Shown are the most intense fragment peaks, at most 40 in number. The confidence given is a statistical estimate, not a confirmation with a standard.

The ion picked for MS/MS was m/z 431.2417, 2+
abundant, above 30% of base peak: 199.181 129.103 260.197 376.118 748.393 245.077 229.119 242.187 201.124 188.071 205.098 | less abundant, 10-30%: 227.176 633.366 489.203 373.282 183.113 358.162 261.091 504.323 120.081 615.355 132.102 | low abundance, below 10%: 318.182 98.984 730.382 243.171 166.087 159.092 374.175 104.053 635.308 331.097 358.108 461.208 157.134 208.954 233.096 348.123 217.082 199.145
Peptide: IDEMLKL
P(correct): 0.90
Error: +1.3 ppm | Share of listed intensity explained: 53% | Bonds covered: 6 of 6 | Order not shown by the fragments: none
Interpreted peaks: 132.102 -> y1 +L, 260.197 -> y2 +K, 373.282 -> y3 +L, 504.323 -> y4 +M, 633.366 -> y5 +E, 748.393 -> y6 +D, 229.119 -> b2 +ID, 358.162 -> b3 +E, 489.203 -> b4 +M, 730.382 -> b6 +LK, 242.187 -> y2-18, 243.171 -> y2-17, 615.355 -> y5-18, 201.124 -> a2, 461.208 -> a4, 358.108 -> internal DEM-18, 374.175 -> internal EML, 376.118 -> internal DEM, 104.053 -> immonium M

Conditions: The sample was sourced from Homo sapiens. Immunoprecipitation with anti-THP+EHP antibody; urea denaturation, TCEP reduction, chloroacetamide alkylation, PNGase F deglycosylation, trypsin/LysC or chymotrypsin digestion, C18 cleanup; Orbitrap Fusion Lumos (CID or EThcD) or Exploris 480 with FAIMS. Sample details: method: Orbitrap Fusion Lumos, chymotrypsin digest, EThcD. enzyme=chymotrypsin. MS2 fragmentation method: HCD.